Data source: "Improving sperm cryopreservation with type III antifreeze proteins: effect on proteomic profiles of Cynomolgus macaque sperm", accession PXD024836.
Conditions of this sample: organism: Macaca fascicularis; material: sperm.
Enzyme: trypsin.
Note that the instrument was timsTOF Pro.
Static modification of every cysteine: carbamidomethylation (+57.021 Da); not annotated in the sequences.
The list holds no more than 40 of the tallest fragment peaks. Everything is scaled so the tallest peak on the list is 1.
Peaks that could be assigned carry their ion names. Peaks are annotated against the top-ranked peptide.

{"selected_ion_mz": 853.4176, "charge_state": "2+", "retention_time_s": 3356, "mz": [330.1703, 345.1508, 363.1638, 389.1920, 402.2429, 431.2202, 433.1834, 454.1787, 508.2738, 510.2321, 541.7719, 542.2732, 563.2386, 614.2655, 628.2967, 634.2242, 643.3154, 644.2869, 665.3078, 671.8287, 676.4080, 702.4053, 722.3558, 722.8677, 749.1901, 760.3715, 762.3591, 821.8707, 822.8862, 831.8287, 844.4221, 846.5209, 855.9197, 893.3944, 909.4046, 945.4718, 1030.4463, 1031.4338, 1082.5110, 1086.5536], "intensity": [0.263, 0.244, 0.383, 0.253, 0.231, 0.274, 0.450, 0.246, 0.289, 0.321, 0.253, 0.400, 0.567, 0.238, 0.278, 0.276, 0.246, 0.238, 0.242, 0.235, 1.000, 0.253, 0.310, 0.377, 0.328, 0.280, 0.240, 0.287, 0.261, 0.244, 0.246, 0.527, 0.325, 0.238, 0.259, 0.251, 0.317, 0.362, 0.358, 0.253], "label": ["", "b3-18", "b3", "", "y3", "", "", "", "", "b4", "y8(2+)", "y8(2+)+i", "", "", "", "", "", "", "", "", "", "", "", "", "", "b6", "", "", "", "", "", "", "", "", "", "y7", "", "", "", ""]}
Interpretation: FNTFIHEDIWNIR isolated at M+1
ID confidence: good, 85%
Lower-ranked matches: other (speculative, 15%)
Chemical formula: C80H113N21O21
Matched intensity: 19%
Precursor neutral mass: 1704.821 Da (M+1 peak)
Stretches of unproven order: F1-T3, E7-W10, N11-R13